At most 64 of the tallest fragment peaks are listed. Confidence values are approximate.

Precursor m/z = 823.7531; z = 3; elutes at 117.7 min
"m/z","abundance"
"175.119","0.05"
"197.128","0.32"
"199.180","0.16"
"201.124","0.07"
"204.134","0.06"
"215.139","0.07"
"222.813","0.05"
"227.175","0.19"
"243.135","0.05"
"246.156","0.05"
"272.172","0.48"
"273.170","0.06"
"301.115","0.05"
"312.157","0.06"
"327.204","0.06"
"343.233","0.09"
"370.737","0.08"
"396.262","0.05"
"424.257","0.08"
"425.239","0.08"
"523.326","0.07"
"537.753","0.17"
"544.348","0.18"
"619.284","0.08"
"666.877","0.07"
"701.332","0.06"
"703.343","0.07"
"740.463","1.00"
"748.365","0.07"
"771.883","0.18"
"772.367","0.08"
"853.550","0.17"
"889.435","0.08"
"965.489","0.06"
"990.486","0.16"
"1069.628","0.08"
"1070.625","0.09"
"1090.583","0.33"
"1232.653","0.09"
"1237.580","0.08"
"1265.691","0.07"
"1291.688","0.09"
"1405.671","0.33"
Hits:
1. KDVHFTQM(ox)AYYSEIPVGGLVAK - 0.90
Mods: oxidation on M8; Monoisotopic mass: 2468.2410 Da; Precursor error: -1.4 ppm; Intensity explained: 38%; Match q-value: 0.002; Protein's organism: Saccharomyces cerevisiae; Measured neutral mass: 2468.237 Da
Peaks accounted for:
544.348  y6
740.463  y8
370.737  y8 2+
853.550  y9
1069.628  y11
537.753  b9 2+
1237.580  b10
619.284  b10 2+
201.124  y2-NH3
327.204  internal VGGL
424.257  internal PVGGL
523.326  internal PVGGLV
1070.625  y11 13C

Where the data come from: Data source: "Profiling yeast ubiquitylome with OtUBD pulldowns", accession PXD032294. The sample material stems from Saccharomyces cerevisiae. Recorded for this sample: material: whole cell lysate, affinity pulldown eluate; medium: YPD; time: mid-exponential phase. The digestion used trypsin. MS used: Q Exactive.